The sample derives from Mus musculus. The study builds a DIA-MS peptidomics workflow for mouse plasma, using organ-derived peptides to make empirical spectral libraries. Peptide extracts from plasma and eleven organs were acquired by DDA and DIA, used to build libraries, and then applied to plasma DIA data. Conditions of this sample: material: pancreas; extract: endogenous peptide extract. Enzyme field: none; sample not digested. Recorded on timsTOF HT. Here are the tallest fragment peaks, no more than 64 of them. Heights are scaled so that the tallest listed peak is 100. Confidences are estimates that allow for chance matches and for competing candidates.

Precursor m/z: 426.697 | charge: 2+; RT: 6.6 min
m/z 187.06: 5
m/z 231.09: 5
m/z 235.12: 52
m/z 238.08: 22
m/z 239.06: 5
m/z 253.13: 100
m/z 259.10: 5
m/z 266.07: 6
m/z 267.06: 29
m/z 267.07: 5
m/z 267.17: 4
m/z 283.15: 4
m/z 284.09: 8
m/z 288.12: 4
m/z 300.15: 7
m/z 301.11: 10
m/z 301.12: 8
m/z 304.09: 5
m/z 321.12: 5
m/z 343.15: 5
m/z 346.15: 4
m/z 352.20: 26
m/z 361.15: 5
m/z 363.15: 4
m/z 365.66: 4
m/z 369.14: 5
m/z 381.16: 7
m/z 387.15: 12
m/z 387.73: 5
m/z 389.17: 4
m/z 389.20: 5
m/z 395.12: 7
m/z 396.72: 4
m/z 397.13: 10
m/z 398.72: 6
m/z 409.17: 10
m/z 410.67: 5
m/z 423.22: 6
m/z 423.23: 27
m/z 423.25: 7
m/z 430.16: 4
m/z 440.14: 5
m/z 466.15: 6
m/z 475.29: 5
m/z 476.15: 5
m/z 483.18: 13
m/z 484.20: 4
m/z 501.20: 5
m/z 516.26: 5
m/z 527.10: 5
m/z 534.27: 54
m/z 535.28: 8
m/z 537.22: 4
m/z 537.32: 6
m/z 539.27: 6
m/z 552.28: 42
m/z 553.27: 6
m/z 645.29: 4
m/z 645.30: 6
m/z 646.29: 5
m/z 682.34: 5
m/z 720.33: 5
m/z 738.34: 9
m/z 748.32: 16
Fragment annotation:
y2 +PH 253.13
y3 +V 352.20
y4 +A 423.23
y5 +E 552.28
y7 +GE 738.34
b3 +NGE 301.11
b4 +E 430.16
b5 +A 501.20
y2-H2O 235.12
y5-H2O 534.27
y7-H2O 720.33
b3-NH3 284.09
b5-H2O 483.18
int. GEEA 387.15
Leading candidate: NGEEAVPH
Conf.: 99%
Modified residues: none; Chemical formula: C35H53N11O14; Monoisotopic mass: 851.3773 Da; Backbone bonds with an ion: 5 of 7; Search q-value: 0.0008; Order taken from the database: G2-E3, P7-H8